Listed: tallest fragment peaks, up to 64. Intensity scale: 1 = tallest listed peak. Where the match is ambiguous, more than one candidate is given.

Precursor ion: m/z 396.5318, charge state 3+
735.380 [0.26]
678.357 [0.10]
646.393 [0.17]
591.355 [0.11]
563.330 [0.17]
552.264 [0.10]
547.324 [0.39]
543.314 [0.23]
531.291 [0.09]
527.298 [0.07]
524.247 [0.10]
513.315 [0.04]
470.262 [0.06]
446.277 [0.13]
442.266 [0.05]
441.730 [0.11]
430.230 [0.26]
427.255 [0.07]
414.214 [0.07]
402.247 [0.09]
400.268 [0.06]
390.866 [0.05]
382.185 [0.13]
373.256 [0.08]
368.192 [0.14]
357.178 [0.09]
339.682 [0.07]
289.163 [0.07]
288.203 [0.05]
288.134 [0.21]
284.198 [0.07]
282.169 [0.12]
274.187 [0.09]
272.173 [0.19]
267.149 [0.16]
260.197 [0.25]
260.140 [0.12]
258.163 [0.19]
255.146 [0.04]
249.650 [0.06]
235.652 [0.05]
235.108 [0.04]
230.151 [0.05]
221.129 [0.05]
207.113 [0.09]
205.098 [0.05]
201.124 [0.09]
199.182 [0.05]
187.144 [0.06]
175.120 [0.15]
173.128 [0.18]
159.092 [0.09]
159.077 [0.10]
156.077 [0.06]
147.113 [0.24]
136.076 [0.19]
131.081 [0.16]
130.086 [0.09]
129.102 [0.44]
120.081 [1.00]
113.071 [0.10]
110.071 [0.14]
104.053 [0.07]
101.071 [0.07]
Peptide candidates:
1. GTFFGN[Deamidated]YKPR (99%)
Formula: C56H78N14O15
Monoisotopic mass: 1186.5771 Da
Intensity explained: 36%
Backbone bonds with an ion: 8 of 9
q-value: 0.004
Neutral mass: 1186.574 Da
Order taken from the database: G1-T2
Fragment ions:
* 120.081 = imm. F
* 131.081 = a2
* 136.076 = imm. Y
* 159.077 = b2
* 175.120 = y1
* 255.146 = y2-NH3
* 272.173 = y2
* 282.169 = y4 2+
* 288.134 = b3-H2O
* 339.682 = y5 2+
* 368.192 = y6 2+
* 400.268 = y3
* 441.730 = y7 2+
* 563.330 = y4
* 678.357 = y5
* 735.380 = y6

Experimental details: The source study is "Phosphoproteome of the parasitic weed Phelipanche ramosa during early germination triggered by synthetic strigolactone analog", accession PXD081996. The sample: organism: Phelipanche ramosa; material: seeds. The digestion used trypsin. Instrument used: Orbitrap Exploris 240. Fragmentation used: HCD.